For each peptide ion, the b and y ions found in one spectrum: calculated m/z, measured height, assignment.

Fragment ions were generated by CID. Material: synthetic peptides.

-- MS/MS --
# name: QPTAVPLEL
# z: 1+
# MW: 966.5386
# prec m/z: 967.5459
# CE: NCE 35
m/z, intensity (%), ion
327.166, 1, b3
374.229, 1, y3
398.203, 1, b4
471.281, 100, y4
497.272, 47, b5
570.350, 6, y5
594.325, 1, b6
641.387, 1, y6
707.409, 6, b7
742.435, 2, y7
836.451, 24, b8
839.487, 1, y8

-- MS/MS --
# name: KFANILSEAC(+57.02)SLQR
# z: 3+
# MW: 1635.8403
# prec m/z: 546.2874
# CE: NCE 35
m/z, intensity (%), ion
175.119, 17, y1
208.634, 1, y3(2+)
231.129, 1, b4(2+)
252.150, 4, y4(2+)
276.171, 2, b2
287.671, 1, b5(2+)
303.178, 41, y2
332.166, 22, y5(2+)
344.213, 24, b6(2+)
347.208, 4, b3
367.684, 17, y6(2+)
387.729, 13, b7(2+)
416.262, 29, y3
432.206, 6, y7(2+)
452.250, 13, b8(2+)
461.251, 6, b4
475.722, 24, y8(2+)
487.769, 70, b9(2+)
503.294, 65, y4
532.264, 16, y9(2+)
567.784, 22, b10(2+)
574.335, 43, b5
588.806, 6, y10(2+)
611.300, 24, b11(2+)
663.324, 100, y5
667.842, 28, b12(2+)
681.346, 2, y12(2+)
687.419, 32, b6
731.872, 74, b13(2+)
734.361, 32, y6
754.880, 6, y13(2+)
774.451, 14, b7
863.404, 13, y7
903.493, 20, b8
950.436, 28, y8
974.531, 11, b9
1063.520, 1, y9
1134.561, 2, b10
1221.593, 1, b11

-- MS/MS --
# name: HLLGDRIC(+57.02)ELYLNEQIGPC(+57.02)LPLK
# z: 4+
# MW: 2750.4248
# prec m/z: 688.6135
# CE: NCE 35
m/z, intensity (%), ion
211.132, 1, b4(2+)
251.150, 2, b2
260.197, 2, y2
269.161, 1, b7(3+)
357.250, 11, y3
364.212, 10, y6(2+)
364.234, 10, b3
365.519, 2, b9(3+)
392.723, 26, y7(2+)
403.213, 2, b10(3+)
403.238, 2, b7(2+)
421.256, 1, b4
449.265, 12, y8(2+)
457.568, 2, b11(3+)
470.334, 5, y4
495.262, 2, b12(3+)
513.294, 7, y9(2+)
533.277, 4, b13(3+)
536.283, 2, b5
547.774, 4, b9(2+)
576.291, 48, b14(3+)
577.816, 9, y10(2+)
604.316, 13, b10(2+)
618.977, 40, b15(3+)
630.364, 6, y5
634.837, 7, y11(2+)
656.672, 98, b16(3+)
675.679, 72, b17(3+)
692.384, 1, b6
708.030, 1, b18(3+)
727.417, 52, y6
739.390, 3, y18(3+)
742.390, 28, b12(2+)
761.373, 4, b19(3+)
772.911, 4, y13(2+)
777.733, 2, y19(3+)
784.439, 100, y7
796.740, 5, y20(3+)
799.068, 27, b20(3+)
799.411, 27, b13(2+)
805.468, 7, b7
829.453, 6, y14(2+)
831.419, 10, b21(3+)
834.435, 5, y21(3+)
863.933, 19, b14(2+)
872.129, 5, y22(3+)
893.974, 8, y15(2+)
897.523, 21, y8
927.962, 90, b15(2+)
965.499, 6, b8
973.989, 1, y16(2+)
984.504, 30, b16(2+)
1013.015, 13, b17(2+)
1025.581, 4, y9
1030.531, 1, y17(2+)
1061.541, 1, b18(2+)
1094.541, 1, b9
1108.582, 1, y18(2+)
1154.624, 1, y10
1194.606, 1, y20(2+)
1198.099, 3, b20(2+)
1207.625, 1, b10
1370.688, 1, b11
1483.773, 1, b12

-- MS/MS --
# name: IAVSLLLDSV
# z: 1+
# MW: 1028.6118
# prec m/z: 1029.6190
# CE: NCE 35
m/z, intensity (%), ion
320.145, 1, y3
371.229, 3, b4
433.229, 1, y4
484.313, 26, b5
546.313, 10, y5
597.397, 82, b6
659.397, 6, y6
710.481, 69, b7
746.429, 11, y7
825.508, 98, b8
845.498, 10, y8
912.540, 100, b9
916.535, 1, y9

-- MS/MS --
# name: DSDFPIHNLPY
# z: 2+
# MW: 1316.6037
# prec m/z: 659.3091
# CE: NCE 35
m/z, intensity (%), ion
203.066, 1, b2
279.134, 71, y2
318.093, 7, b3
322.164, 1, y5(2+)
392.218, 1, y3
427.232, 1, y7(2+)
463.704, 1, b8(2+)
465.162, 6, b4
500.766, 2, y8(2+)
506.261, 2, y4
520.246, 3, b9(2+)
558.280, 1, y9(2+)
562.214, 1, b5
568.772, 36, b10(2+)
601.796, 1, y10(2+)
643.320, 4, y5
675.298, 2, b6
756.404, 1, y6
812.357, 1, b7
853.457, 25, y7
926.400, 1, b8
1000.525, 3, y8
1039.484, 100, b9
1115.552, 1, y9
1136.537, 1, b10
1202.584, 1, y10

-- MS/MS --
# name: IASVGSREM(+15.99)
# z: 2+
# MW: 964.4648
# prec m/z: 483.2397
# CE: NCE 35
m/z, intensity (%), ion
166.053, 11, y1
185.128, 22, b2
272.160, 13, b3
295.096, 3, y2
298.129, 1, y5(2+)
336.195, 2, b7(2+)
347.663, 2, y6(2+)
371.229, 9, b4
391.179, 22, y7(2+)
400.717, 4, b8(2+)
426.698, 4, y8(2+)
428.250, 6, b5
451.197, 35, y3
515.282, 1, b6
538.229, 17, y4
595.250, 100, y5
671.383, 7, b7
694.319, 17, y6
781.351, 66, y7
800.426, 19, b8
852.388, 6, y8

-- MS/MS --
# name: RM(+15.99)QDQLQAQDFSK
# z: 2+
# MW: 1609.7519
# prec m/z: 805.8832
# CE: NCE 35
m/z, intensity (%), ion
234.145, 5, y2
304.144, 2, b2
348.172, 1, y6(2+)
381.213, 64, y3
394.690, 2, b6(2+)
412.201, 2, y7(2+)
432.202, 4, b3
494.237, 5, b8(2+)
496.240, 29, y4
547.229, 75, b4
558.267, 5, b9(2+)
590.286, 1, y10(2+)
615.780, 11, b10(2+)
624.299, 23, y5
654.315, 1, y11(2+)
675.288, 15, b5
689.314, 5, b11(2+)
695.336, 47, y6
732.830, 7, b12(2+)
788.372, 81, b6
823.394, 11, y7
916.431, 55, b7
936.479, 12, y8
987.468, 33, b8
1064.537, 100, y9
1115.526, 35, b9
1179.564, 5, y10
1230.553, 73, b10
1307.623, 2, y11
1377.622, 24, b11
1454.658, 3, y12
1464.654, 13, b12

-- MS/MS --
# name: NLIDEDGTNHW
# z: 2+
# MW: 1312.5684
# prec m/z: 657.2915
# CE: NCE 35
m/z, intensity (%), ion
205.097, 4, y1
228.134, 25, b2
341.218, 53, b3
342.156, 10, y2
456.199, 9, y3
456.245, 9, b4
487.186, 1, y8(2+)
543.728, 15, y9(2+)
555.247, 19, b10(2+)
557.247, 6, y4
585.288, 14, b5
600.270, 9, y10(2+)
614.268, 18, y5
700.315, 8, b6
729.295, 16, y6
757.336, 1, b7
858.338, 21, y7
858.384, 21, b8
972.427, 2, b9
973.365, 100, y8
1086.449, 75, y9
1109.486, 10, b10

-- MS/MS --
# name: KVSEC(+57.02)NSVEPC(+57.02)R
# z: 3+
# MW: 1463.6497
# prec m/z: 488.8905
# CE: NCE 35
m/z, intensity (%), ion
158.105, 1, b3(2+)
175.119, 7, y1
216.605, 11, y3(2+)
228.171, 1, b2
281.126, 7, y4(2+)
302.642, 1, b5(2+)
315.203, 1, b3
330.660, 6, y5(2+)
335.150, 3, y2
359.663, 3, b6(2+)
374.176, 3, y6(2+)
403.179, 32, b7(2+)
431.198, 4, y7(2+)
432.202, 68, y3
452.713, 58, b8(2+)
511.213, 2, y8(2+)
517.235, 63, b9(2+)
561.245, 100, y4
575.734, 1, y9(2+)
604.276, 3, b5
619.250, 1, y10(2+)
645.776, 2, b11(2+)
660.313, 17, y5
668.785, 1, y11(2+)
718.319, 4, b6
747.345, 2, y6
805.351, 11, b7
861.388, 1, y7
904.419, 8, b8
1033.462, 4, b9

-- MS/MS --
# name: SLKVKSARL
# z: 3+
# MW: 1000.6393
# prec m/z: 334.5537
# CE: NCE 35
m/z, intensity (%), ion
132.102, 2, y1
144.605, 1, y2(2+)
165.113, 1, b3(2+)
180.124, 1, y3(2+)
201.123, 12, b2
214.647, 19, b4(2+)
223.640, 12, y4(2+)
278.694, 20, b5(2+)
287.687, 13, y5(2+)
288.203, 13, y2
322.211, 5, b6(2+)
359.240, 12, y3
401.269, 100, y7(2+)
428.287, 20, b4
446.272, 42, y4
457.811, 23, y8(2+)
556.382, 11, b5
574.367, 3, y5
643.414, 1, b6
673.436, 3, y6
714.451, 1, b7

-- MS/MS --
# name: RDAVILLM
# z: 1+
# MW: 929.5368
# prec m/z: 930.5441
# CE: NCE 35
m/z, intensity (%), ion
263.142, 1, y2
272.135, 9, b2
343.172, 4, b3
376.226, 1, y3
442.241, 9, b4
489.311, 2, y4
555.325, 20, b5
588.379, 1, y5
659.416, 1, y6
668.409, 41, b6
774.443, 1, y7
781.493, 100, b7